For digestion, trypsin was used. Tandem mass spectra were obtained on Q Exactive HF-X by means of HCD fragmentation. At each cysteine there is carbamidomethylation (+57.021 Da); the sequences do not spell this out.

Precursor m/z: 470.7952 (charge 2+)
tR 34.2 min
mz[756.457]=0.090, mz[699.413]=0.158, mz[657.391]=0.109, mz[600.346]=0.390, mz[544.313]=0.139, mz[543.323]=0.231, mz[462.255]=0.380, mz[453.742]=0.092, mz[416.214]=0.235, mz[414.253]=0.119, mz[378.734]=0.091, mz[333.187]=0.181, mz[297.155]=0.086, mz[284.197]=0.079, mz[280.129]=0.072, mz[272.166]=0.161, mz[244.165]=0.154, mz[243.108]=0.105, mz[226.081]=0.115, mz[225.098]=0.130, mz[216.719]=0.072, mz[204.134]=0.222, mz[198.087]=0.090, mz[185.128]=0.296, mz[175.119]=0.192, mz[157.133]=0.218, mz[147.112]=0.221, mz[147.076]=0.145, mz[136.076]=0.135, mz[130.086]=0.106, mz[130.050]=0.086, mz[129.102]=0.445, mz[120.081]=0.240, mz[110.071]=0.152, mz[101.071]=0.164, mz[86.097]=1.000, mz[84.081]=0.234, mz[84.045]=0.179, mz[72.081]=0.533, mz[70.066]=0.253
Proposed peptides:
1) IAVIKPDGK (prob. 0.99)
Modifications: none
Chemical formula: C43H77N11O12
Calculated mass: 939.5753 Da
Matched intensity: 54%
Bonds covered: 7 of 8
Precursor neutral mass: 939.576 Da
Residues the ladder does not order: P6-D7
Peak labels:
mz[756.457]=0.090 = y7, mz[699.413]=0.158 = ?, mz[657.391]=0.109 = y6, mz[600.346]=0.390 = ?, mz[544.313]=0.139 = y5, mz[543.323]=0.231 = ?, mz[462.255]=0.380 = ?, mz[453.742]=0.092 = ?, mz[416.214]=0.235 = y4, mz[414.253]=0.119 = y8^2, mz[378.734]=0.091 = y7^2, mz[333.187]=0.181 = ?, mz[297.155]=0.086 = ?, mz[284.197]=0.079 = b3, mz[280.129]=0.072 = ?, mz[272.166]=0.161 = ?, mz[244.165]=0.154 = ?, mz[243.108]=0.105 = ?, mz[226.081]=0.115 = ?, mz[225.098]=0.130 = ?, mz[216.719]=0.072 = ?, mz[204.134]=0.222 = y2, mz[198.087]=0.090 = ?, mz[185.128]=0.296 = b2, mz[175.119]=0.192 = ?, mz[157.133]=0.218 = a2, mz[147.112]=0.221 = y1, mz[147.076]=0.145 = ?, mz[136.076]=0.135 = ?, mz[130.086]=0.106 = y1-NH3, mz[130.050]=0.086 = ?, mz[129.102]=0.445 = y1-H2O, mz[120.081]=0.240 = ?, mz[110.071]=0.152 = ?, mz[101.071]=0.164 = ?, mz[86.097]=1.000 = Imm-L/I, mz[84.081]=0.234 = Imm-K-NH3, mz[84.045]=0.179 = ?, mz[72.081]=0.533 = Imm-V, mz[70.066]=0.253 = Imm-P